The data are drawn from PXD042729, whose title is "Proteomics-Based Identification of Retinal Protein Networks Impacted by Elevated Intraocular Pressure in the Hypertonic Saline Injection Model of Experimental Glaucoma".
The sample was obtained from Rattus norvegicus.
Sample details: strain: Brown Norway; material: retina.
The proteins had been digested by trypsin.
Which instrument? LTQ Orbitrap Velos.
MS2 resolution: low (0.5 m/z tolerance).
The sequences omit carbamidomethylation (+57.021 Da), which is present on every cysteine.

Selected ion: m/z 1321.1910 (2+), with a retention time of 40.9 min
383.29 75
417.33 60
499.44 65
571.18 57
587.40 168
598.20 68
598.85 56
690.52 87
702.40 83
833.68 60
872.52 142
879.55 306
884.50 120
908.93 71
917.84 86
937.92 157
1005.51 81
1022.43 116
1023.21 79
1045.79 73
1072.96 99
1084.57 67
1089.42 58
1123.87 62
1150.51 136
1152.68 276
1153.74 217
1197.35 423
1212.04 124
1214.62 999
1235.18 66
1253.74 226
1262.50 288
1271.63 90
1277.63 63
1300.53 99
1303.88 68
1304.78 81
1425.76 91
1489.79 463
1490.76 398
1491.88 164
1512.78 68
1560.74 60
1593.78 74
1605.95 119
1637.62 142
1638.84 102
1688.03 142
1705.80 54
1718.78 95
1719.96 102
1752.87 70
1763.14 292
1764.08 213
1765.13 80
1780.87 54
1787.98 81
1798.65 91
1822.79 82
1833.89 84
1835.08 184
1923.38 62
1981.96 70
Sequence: VDKGVVPLAGTDGETTTQGLDGLLER 99%
Mods: none
Chemical formula: C112H189N31O42
Calculated monoisotopic mass: 2640.3606 Da
Error: +2.6 ppm
Cleavages seen: 13 of 25
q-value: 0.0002
Taxon: Rattus norvegicus
Neutral mass: 2640.367 Da
Order taken from the database: K3-V5, P7-L8, T11-D12, G13-E14, T15-Q18, G19-L20, G22-L23, L24-R26
Labelled peaks: 417.33 is y3, 587.40 is y5, 702.40 is y6, 872.52 is y8, 1303.88 is y12, 1489.79 is y14, 1705.80 is y16, 1833.89 is y18, 1022.43 is y20++, 1214.62 is y24++, 1271.63 is y25++, 499.44 is b5, 879.55 is b9, 1152.68 is b12, 1084.57 is y10-NH3, 383.29 is b4-NH3, 1752.87 is b18-NH3, 1512.78 is a16, 1153.74 is b12 iso1, 1490.76 is y14 iso1